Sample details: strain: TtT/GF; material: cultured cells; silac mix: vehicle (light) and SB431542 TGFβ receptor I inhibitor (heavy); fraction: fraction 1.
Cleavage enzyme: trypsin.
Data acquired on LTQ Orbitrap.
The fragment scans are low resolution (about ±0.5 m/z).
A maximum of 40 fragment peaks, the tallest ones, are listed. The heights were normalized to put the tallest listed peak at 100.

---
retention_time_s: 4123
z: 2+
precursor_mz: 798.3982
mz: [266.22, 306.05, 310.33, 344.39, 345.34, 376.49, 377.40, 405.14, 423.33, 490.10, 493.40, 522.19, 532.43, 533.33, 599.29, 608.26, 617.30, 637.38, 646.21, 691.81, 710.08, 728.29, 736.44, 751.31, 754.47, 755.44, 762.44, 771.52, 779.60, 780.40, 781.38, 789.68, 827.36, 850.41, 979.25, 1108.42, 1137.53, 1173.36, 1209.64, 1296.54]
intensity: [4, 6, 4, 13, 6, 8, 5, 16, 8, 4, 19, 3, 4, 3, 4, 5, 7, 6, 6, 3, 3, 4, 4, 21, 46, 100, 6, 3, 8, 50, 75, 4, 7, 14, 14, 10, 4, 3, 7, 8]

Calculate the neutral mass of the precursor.
Neutral mass = 2 × (m/z − 1.00728) = 1594.782 Da.

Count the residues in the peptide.
A total of 14 residues.

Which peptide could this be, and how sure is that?
1) EGLSTEEVNDVLER[Label:13C(6)] 0.99

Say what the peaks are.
{"310.33": "y2", "405.14": "y3-H2O", "423.33": "y3", "522.19": "y4", "599.29": "b6-H2O", "617.30": "b6", "637.38": "y5", "728.29": "b7-H2O", "751.31": "y6", "827.36": "b8-H2O", "850.41": "y7", "979.25": "y8", "1108.42": "y9", "1173.36": "b11", "1209.64": "y10", "1296.54": "y11"}

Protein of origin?
Utrophin (Utrn, E9Q6R7), residues 762 to 775.

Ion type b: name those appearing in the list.
b6 and b11.